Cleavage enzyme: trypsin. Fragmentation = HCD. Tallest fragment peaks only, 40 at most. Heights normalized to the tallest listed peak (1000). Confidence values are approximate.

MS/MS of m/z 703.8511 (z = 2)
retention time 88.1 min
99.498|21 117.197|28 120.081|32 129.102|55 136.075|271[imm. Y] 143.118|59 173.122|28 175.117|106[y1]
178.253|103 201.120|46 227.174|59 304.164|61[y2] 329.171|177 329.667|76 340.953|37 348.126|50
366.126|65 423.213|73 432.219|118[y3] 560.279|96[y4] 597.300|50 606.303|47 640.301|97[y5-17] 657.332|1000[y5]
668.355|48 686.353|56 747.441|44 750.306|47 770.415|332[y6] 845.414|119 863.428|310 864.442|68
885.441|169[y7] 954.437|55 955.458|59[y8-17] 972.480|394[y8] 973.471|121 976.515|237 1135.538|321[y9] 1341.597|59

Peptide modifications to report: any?
No modifications to list.

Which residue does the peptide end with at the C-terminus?
The residue is arginine (R).

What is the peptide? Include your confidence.
SAIYSDLPQQER (0.99)

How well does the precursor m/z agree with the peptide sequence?
Since the calculated m/z is 703.8492, the error works out to +2.8 ppm.

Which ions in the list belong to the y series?
y1, y2, y3, y4, y5, y6, y7, y8 and y9.

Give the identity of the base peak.
Assignment for m/z 657.332: y5, i.e. the last 5 residues (PQQER), charge 1+.